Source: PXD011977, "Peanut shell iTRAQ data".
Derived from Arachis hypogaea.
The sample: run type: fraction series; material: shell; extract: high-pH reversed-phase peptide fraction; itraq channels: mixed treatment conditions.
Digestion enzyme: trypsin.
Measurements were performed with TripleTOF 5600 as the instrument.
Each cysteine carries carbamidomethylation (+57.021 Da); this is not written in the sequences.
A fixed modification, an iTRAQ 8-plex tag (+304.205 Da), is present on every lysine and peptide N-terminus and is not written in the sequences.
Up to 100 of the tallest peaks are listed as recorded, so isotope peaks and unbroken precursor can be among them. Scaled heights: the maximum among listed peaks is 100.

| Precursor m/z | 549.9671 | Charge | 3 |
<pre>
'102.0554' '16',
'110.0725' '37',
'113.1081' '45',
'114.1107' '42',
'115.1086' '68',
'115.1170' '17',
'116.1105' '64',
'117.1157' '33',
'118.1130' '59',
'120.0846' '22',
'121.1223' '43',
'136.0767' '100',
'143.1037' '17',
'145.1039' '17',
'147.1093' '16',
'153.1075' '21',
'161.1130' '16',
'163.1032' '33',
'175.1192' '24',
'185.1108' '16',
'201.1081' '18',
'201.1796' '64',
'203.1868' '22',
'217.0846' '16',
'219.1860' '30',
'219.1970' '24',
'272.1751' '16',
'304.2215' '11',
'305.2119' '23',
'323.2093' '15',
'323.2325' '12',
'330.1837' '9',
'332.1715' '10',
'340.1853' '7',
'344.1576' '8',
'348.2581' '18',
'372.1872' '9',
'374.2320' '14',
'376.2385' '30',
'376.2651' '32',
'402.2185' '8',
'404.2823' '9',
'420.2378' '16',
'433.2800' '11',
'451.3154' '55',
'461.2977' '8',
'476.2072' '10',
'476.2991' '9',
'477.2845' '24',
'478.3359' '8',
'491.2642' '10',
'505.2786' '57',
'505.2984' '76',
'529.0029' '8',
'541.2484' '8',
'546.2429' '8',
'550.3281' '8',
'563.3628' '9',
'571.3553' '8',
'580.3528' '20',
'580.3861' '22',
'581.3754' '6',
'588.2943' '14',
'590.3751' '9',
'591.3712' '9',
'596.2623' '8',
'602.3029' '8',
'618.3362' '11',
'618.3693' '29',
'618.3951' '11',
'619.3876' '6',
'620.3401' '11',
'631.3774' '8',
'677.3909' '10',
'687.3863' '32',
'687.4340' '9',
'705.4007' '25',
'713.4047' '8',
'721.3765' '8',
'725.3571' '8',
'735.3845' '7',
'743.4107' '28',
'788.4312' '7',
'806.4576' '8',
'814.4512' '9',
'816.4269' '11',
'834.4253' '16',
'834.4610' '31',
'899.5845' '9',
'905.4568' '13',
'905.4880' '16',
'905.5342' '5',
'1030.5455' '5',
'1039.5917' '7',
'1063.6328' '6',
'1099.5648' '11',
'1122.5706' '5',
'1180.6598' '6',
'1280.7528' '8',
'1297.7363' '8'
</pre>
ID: AEISEAYEK
Probability: 0.99
PTMs: only the fixed ones | Precursor error: -11.0 ppm | Backbone bonds with an ion: 7 of 8 | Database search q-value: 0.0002
Annotated peaks:
ion	m/z
imm(E)	102.0554
reporter ion	113.1081
reporter ion	114.1107
reporter ion	115.1086
reporter ion	115.1170
reporter ion	116.1105
reporter ion	117.1157
reporter ion	118.1130
reporter ion	121.1223
imm(Y)	136.0767
intact tag	305.2119
a1	348.2581
y1	451.3154
b2	505.2984
y2	580.3528
a3	590.3751
b3	618.3693
b4-H2O	687.3863
b4	705.4007
y3	743.4107
y4	814.4512
b5-H2O	816.4269
b5	834.4610
b6	905.4880
y6	1030.5455